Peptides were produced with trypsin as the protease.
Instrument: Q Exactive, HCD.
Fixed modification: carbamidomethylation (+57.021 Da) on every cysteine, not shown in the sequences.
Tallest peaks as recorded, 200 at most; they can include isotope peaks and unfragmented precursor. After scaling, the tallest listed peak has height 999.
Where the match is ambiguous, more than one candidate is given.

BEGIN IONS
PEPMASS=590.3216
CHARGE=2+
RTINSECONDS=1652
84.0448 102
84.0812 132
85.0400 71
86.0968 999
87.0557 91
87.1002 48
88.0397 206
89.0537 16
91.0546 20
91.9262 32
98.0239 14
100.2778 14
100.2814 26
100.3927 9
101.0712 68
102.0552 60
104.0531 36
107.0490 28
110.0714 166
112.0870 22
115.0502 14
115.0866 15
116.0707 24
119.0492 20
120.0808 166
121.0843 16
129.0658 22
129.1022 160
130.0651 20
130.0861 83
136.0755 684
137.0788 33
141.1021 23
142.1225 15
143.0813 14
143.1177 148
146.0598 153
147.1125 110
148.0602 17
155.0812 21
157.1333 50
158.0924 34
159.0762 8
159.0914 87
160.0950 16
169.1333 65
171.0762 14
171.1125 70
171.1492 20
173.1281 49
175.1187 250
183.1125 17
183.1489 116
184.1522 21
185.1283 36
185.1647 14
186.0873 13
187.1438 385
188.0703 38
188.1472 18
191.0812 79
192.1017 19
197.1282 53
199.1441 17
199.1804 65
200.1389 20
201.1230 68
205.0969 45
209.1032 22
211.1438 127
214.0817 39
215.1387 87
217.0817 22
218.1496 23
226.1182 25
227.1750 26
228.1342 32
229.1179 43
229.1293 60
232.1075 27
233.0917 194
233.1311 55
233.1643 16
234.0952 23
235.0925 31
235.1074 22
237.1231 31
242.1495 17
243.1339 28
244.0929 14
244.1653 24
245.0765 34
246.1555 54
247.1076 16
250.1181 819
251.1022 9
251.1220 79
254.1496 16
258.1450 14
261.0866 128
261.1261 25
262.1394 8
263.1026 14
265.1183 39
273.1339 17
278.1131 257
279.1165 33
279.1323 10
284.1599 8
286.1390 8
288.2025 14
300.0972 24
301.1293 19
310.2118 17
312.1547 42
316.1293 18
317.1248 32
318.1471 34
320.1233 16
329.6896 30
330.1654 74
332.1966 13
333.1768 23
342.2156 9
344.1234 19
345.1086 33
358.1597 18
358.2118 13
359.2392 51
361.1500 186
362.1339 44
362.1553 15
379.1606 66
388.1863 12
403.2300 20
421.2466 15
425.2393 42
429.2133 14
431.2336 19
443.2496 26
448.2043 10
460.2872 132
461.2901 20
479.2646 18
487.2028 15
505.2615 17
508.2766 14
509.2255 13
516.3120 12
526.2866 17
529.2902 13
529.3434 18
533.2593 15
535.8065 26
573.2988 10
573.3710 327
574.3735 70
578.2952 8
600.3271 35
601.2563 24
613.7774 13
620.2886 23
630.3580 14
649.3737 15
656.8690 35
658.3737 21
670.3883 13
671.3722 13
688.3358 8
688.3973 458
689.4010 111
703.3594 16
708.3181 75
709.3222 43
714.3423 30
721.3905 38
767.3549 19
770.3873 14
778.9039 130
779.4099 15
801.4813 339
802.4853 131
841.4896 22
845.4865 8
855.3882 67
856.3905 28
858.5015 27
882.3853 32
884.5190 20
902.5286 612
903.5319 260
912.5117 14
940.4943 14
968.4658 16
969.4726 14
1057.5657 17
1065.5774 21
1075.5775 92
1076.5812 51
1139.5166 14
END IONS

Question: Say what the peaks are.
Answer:
mz,ion
175.1187,y1 +R
246.1555,y2 +A
359.2392,y3 +I
460.2872,y4 +T
573.3710,y5 +L
688.3973,y6 +D
801.4813,y7 +I
902.5286,y8 +T
278.1131,b2 +NY
379.1606,b3 +T
158.0924,y1-NH3
229.1293,y2-NH3
342.2156,y3-NH3
670.3883,y6-H2O
671.3722,y6-NH3
884.5190,y8-H2O
261.0866,b2-NH3
361.1500,b3-H2O
362.1339,b3-NH3
87.0557,a1
250.1181,a2
157.1333,internal IA-CO
185.1283,internal IA
187.1438,internal TI-CO
197.1282,internal TI-H2O
201.1230,internal ID-CO
215.1387,internal TI
229.1179,internal ID
237.1231,internal YT-CO
247.1076,internal YT-H2O
265.1183,internal YT
312.1547,internal TID-H2O
330.1654,internal TID
443.2496,internal TIDL
86.0968,immonium L/I
88.0397,immonium D
112.0870,immonium R-NH3
136.0755,immonium Y
87.1002,immonium L/I isotope
137.0788,immonium Y isotope
188.1472,internal TI-CO isotope
251.1220,a2 isotope
279.1165,b2 isotope
362.1553,b3-H2O isotope
461.2901,y4 isotope
574.3735,y5 isotope
689.4010,y6 isotope
802.4853,y7 isotope
903.5319,y8 isotope

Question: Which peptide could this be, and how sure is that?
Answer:
1. NYTIDLTIAR (0.99)

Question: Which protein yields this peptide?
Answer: Histidine--tRNA ligase (hisS, F4LQQ3, Tepidanaerobacter acetatoxydans), residues 268 to 277.

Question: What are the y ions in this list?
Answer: y1, y2, y3, y4, y5, y6, y7 and y8.

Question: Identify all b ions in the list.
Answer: b2 and b3.